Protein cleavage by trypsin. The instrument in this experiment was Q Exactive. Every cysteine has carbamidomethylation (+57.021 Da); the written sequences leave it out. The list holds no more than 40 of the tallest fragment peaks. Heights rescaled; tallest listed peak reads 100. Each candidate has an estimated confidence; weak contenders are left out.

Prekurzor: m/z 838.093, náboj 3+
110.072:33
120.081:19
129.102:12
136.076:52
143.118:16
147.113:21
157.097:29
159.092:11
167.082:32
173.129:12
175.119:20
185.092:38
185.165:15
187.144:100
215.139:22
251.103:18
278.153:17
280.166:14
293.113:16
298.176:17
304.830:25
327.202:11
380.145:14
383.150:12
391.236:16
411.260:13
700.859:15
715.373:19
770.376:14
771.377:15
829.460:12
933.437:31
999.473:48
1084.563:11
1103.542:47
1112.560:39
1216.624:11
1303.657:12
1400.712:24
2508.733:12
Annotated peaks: 147.113: y1 +K, 278.153: y2 +M, 391.236: y3 +L, 770.376: y6 +SYE, 933.437: y7 +Y, 1103.542: y9 +GI, 1216.624: y10 +I, 1303.657: y11 +S, 1400.712: y12 +P, 700.859: y12 2+, 215.139: b2 +TI, 999.473: b10, 1112.560: b11 +I, 129.102: y1-H2O, 298.176: b3-H2O, 411.260: b4-H2O, 187.144: a2, 1084.563: a11, 157.097: internal-PS-CO, 167.082: internal-PS-H2O, 185.092: internal-PS, 251.103: internal-YS, 293.113: internal-YE, 380.145: internal-SYE, 383.150: internal-MGHG, 110.072: immonium H, 136.076: immonium Y
Best candidate: TITIMGHGMGIPSIGIYSYELMK
Posterior probability: 99%
PTMs: none; Molecular formula: C113H182N26O32S3; Monoisotopic mass: 2511.2576 Da; Bond coverage: 11 of 22; Observed mass: 2511.257 Da; Residues the ladder does not order: T1-I2, T3-G10, G15-I16, S18-E20